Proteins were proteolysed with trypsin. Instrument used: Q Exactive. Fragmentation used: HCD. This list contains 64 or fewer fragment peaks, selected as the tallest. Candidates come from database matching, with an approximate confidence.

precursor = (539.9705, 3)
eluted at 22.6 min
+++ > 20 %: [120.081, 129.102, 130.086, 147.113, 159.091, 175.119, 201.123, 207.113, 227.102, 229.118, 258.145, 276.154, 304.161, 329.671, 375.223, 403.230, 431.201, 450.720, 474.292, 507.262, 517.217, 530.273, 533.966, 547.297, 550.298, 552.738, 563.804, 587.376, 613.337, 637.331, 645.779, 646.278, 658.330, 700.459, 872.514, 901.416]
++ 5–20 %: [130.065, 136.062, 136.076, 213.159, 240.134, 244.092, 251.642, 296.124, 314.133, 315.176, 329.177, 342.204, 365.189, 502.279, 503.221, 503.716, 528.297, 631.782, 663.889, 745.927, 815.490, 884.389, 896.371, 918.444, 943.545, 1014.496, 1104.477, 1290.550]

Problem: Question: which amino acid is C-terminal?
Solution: K, that is, lysine.

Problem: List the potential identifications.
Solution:
#1 QYRVQAGDLLVVEK | confident, 99%

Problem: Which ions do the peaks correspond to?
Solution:
m/z 533.966: precursor-18^3
m/z 474.292: y4
m/z 375.223: y3
m/z 901.416: b8-17
m/z 587.376: y5
m/z 276.154: y2
m/z 147.113: y1
m/z 658.330: b5-17
m/z 258.145: y2-18
m/z 530.273: b4-17
m/z 563.804: b10-18^2
m/z 507.262: b9-18^2
m/z 450.720: b8-18^2
m/z 129.102: y1-18
m/z 547.297: b4
m/z 613.337: b11-18^2
m/z 872.514: y8
m/z 130.086: y1-17
m/z 700.459: y6
m/z 229.118: int DL
m/z 329.671: b5-17^2
m/z 201.123: int DL-28
m/z 431.201: b3-17
m/z 1014.496: b9-17
m/z 918.444: b8
m/z 329.177: b5-18^2
m/z 136.076: imm Y
m/z 943.545: y9
m/z 815.490: y7
m/z 213.159: int LV
m/z 663.889: y12^2
m/z 365.189: b6-17^2
m/z 342.204: int DLL
m/z 244.092: int AGD
Probable second peptide in the scan: GGDIHSEAEHAWPESFVER, charge 4, m/z 539.00; its peaks: y1 175.119, y2 304.161, y3 403.230, y4 550.298, y5 637.331, b9 896.371, b11 1104.477, b12 1290.550